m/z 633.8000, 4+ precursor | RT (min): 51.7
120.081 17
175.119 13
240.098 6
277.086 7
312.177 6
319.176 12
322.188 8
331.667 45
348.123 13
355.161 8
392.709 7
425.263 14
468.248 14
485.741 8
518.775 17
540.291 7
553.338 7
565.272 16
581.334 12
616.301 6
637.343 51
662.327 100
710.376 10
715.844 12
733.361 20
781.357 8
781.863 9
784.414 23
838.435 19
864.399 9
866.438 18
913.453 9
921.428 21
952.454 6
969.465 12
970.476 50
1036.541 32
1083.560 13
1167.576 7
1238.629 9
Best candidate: Q[Deamidated]KDLLEQMMAEMIGEFPDLHR
P(correct): 75%
Next best: QKDLLEQ[Deamidated]MMAEMIGEFPDLHR, probability 10%
Same sequence; the site is what is uncertain.
Protein's organism: Homo sapiens
Precursor neutral mass: 2531.171 Da
Assignments for the leading candidate: {"175.119": "y1", "312.177": "y2", "425.263": "y3", "540.291": "y4", "637.343": "y5", "319.176": "y5^2", "784.414": "y6", "392.709": "y6^2", "913.453": "y7", "970.476": "y8", "485.741": "y8^2", "1083.560": "y9", "781.863": "b13^2", "355.161": "b3-H2O", "468.248": "b4-H2O", "581.334": "b5-H2O", "710.376": "b6-H2O", "838.435": "b7-H2O", "969.465": "b8-H2O", "120.081": "immonium F"}

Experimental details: Source species: Homo sapiens. Proteolysis: trypsin. Fragmentation by HCD.